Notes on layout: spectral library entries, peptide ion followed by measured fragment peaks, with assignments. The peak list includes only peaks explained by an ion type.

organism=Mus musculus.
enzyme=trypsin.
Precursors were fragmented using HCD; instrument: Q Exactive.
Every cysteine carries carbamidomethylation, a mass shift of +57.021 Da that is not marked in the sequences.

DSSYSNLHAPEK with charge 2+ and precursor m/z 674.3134
129.103  31% y1-H2O, 130.087  24% y1-NH3, 136.076  89% imm Y
147.113  44% y1, 175.071  43% a2, 185.056  31% b2-H2O
203.067  18% b2, 258.145  8% y2-H2O, 272.087  56% b3-H2O
276.154  13% y2, 322.188  7% int(LHA), 373.209  100% y3
436.230  13% int(NLHA), 444.245  54% y4, 452.226  25% int(SNLH)
581.303  32% y5, 767.313  8% b7, 808.432  24% y7
895.465  53% y8, 1058.529  13% y9
Est. probability: 99%

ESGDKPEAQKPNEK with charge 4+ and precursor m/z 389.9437
129.102  100% y1-H2O, 130.087  14% y1-NH3, 147.113  16% y1
199.072  11% b2-H2O, 244.129  9% y4(2+), 258.144  7% y2-H2O
276.156  5% y2, 298.139  7% int(PEA), 341.145  8% int(PNE)
373.173  5% y3-NH3, 447.561  3% y12(3+), 469.238  5% y4-H2O
487.251  42% y4, 520.772  15% y9(2+), 814.443  6% y7
943.475  4% y8
Est. probability: 99%

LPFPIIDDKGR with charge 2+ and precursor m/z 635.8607
120.081  100% imm F, 158.092  3% y1-NH3, 175.119  15% y1
183.149  28% a2, 201.124  7% int(ID-CO), 211.144  28% b2
217.134  17% int(PF-CO), 229.118  26% int(ID), 245.128  9% int(PF)
358.212  3% b3, 360.235  21% y3, 457.261  13% y8(2+)
475.260  16% y4, 590.289  13% y5, 703.374  19% y6
816.460  10% y7, 895.494  3% y8-H2O, 913.511  44% y8
1060.580  11% y9
Est. probability: 99%

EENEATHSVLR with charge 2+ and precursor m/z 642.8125
158.093  14% y1-NH3, 175.119  100% y1, 231.098  9% a2
241.081  11% b2-H2O, 259.095  6% b2, 288.203  7% y2
355.128  12% b3-H2O, 474.300  34% y4, 611.361  27% y5
712.410  43% y6, 783.449  36% y7, 1026.531  8% y9
Est. probability: 99%

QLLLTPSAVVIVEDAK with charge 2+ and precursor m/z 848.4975
129.102  30% y1-H2O, 147.113  29% y1, 197.128  21% int(LT-H2O)
201.123  30% y2-NH3, 214.155  80% a2, 215.139  24% int(LT)
218.151  16% y2, 224.140  22% b2-H2O, 242.149  100% b2
337.222  16% b3-H2O, 355.236  58% b3, 454.265  54% int(PSAVV)
561.288  26% y5, 674.372  24% y6, 773.433  25% y7
1127.633  95% y11, 1228.687  16% y12, 1341.741  18% y13
Est. probability: 99%